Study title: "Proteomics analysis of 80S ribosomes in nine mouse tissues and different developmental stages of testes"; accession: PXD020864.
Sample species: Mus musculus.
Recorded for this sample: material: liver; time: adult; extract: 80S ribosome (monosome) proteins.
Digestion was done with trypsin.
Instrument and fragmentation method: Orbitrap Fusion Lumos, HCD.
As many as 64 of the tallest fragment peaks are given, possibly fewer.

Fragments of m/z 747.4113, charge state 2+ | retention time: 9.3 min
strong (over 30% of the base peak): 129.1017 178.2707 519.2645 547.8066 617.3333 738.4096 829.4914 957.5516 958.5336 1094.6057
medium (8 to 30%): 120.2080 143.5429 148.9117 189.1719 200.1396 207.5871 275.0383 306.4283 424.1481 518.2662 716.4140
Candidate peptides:
1. EAAKHQLVVGSQAR (0.90)
Calculated monoisotopic mass: 1492.8110 Da
Mass error: -2.0 ppm
Matched intensity: 70%
Bond coverage: 6 of 13
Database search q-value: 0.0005
Source protein: Urocanate hydratase (Uroc1, Q8VC12)
Protein positions: 497-510
Peaks accounted for:
200.1396,int. AK
518.2662,y5
519.2645,b5-H2O
547.8066,y10^2+
617.3333,y6
716.4140,y7
738.4096,p-H2O^2+
829.4914,y8
957.5516,y9
958.5336,b9-H2O
1094.6057,y10